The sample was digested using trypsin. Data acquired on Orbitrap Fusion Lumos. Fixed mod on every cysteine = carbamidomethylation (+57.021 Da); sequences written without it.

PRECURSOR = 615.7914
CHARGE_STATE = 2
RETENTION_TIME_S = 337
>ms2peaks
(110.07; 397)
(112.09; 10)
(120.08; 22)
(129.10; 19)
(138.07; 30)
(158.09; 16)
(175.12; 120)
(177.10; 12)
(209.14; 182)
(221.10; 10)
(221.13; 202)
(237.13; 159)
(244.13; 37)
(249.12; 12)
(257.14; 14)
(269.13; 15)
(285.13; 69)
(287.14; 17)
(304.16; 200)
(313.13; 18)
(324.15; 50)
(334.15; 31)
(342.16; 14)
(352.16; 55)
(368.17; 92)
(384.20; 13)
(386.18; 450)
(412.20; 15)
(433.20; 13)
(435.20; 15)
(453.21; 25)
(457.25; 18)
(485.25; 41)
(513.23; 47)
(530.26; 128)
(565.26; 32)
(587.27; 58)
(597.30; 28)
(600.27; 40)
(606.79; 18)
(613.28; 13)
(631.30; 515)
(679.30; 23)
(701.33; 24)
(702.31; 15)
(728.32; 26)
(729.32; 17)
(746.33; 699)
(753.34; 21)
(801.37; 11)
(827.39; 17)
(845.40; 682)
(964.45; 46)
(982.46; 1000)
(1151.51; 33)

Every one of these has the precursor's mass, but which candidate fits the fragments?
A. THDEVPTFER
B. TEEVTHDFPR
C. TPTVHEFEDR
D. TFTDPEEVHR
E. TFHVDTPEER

Option E: TFHVDTPEER. Per candidate, the matched b and y ions number 4 for A, 2 for B, 2 for C, 4 for D and 14 for E.

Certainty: 0.99
Identified fragments:
110.07 Imm-H
112.09 Imm-R-NH3
120.08 Imm-F
158.09 y1-NH3
175.12 y1
209.14 internal HV-CO
221.13 a2
237.13 internal HV
249.12 b2
257.14 internal FH-CO
285.13 internal FH
287.14 y2-NH3
304.16 y2
352.16 internal HVD
368.17 b3-H2O
384.20 internal FHV
386.18 b3
433.20 y3
453.21 internal HVDT
457.25 a4
485.25 b4
513.23 y4-NH3
530.26 y4
565.26 y9++
600.27 b5
606.79 parent-H2O++
631.30 y5
701.33 b6
728.32 y6-H2O
746.33 y6
827.39 y7-H2O
845.40 y7
964.45 y8-H2O
982.46 y8